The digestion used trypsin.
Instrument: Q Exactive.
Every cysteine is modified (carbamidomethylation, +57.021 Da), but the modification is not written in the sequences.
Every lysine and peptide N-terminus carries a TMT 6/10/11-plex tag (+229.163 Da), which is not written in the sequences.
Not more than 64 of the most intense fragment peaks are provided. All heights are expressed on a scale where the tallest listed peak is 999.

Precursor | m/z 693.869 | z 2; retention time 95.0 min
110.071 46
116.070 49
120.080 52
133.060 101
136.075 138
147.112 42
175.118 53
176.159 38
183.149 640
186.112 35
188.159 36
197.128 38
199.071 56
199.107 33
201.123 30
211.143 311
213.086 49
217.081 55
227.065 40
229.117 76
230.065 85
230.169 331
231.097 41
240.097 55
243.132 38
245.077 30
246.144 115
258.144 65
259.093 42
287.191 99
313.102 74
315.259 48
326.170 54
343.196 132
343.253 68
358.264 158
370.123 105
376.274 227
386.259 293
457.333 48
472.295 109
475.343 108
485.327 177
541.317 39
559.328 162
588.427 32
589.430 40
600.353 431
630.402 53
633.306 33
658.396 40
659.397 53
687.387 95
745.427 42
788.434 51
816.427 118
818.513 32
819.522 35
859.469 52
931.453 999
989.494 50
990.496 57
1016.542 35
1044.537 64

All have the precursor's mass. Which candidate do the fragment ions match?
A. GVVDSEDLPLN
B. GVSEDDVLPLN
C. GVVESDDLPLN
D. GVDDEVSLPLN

Option A, GVVDSEDLPLN.

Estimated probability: 0.98
Annotation: 133.06 [y1], 183.15 [internal LP-CO], 199.07 [internal SE-H2O], 211.14 [internal LP], 217.08 [internal SE], 227.07 [internal ED-H2O], 229.12 [y2-NH3], 230.17 [tag ion], 245.08 [internal ED], 246.14 [y2], 287.19 [b1], 326.17 [y3-NH3], 343.20 [y3], 358.26 [a2], 386.26 [b2], 457.33 [a3], 485.33 [b3], 600.35 [b4], 687.39 [b5], 788.43 [a6], 816.43 [b6], 931.45 [b7], 1016.54 [a8], 1044.54 [b8]